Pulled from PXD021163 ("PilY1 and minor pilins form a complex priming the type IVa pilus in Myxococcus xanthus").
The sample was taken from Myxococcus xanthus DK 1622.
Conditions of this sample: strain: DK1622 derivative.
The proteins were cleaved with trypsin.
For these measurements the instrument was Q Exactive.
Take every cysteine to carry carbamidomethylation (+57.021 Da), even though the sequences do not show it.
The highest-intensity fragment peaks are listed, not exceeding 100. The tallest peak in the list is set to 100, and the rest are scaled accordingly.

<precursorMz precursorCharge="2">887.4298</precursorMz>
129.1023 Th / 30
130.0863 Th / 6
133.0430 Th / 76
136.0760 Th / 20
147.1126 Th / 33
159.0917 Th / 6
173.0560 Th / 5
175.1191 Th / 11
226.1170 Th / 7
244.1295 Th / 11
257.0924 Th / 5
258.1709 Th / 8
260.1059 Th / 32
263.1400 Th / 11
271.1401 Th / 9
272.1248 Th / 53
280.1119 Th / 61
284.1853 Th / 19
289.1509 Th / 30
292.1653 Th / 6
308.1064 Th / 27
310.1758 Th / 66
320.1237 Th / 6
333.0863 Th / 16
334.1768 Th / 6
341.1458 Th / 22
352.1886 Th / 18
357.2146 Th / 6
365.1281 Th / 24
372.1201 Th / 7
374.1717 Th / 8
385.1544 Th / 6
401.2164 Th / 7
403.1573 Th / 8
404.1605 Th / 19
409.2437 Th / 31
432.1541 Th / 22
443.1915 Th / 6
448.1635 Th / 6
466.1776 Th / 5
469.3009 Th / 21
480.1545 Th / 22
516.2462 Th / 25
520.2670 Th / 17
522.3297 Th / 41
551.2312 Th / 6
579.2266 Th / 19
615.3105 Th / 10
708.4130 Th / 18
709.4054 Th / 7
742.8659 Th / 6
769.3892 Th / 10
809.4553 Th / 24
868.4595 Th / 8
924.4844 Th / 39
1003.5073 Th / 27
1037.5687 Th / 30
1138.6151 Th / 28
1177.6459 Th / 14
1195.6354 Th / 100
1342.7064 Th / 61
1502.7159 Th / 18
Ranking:
  GDVCFGTIDTWLVYK (confident, 99%)
Molecular formula: C82H120N18O24S; Error: +0.4 ppm; Intensity explained: 73%; Source protein: Glycerol kinase (glpK, Q1CXI5); Taxon: Myxococcus xanthus; Residues whose order the peaks leave open: G1-D2
Interpreted peaks: y1 +K (147.1126) | y2 +Y (310.1758) | y3 +V (409.2437) | y4 +L (522.3297) | y5 +W (708.4130) | y6 +T (809.4553) | y7 +D (924.4844) | y8 +I (1037.5687) | y9 +T (1138.6151) | y10 +G (1195.6354) | y11 +F (1342.7064) | b2 +GD (173.0560) | b3 +V (272.1248) | b4 +C (432.1541) | b5 +F (579.2266) | y1-18 (129.1023) | y1-17 (130.0863) | y2-18 (292.1653) | y12-18(2+) (742.8659) | a3 (244.1295) | a4 (404.1605) | a5 (551.2312) | VC internal (260.1059) | VY internal (263.1400) | CF-28 internal (280.1119) | CF internal (308.1064) | CFG internal (365.1281) | TWL internal (401.2164) | CFGT internal (466.1776) | IDTW internal (516.2462) | imm C(cam) (133.0430) | imm Y (136.0760) | imm W (159.0917)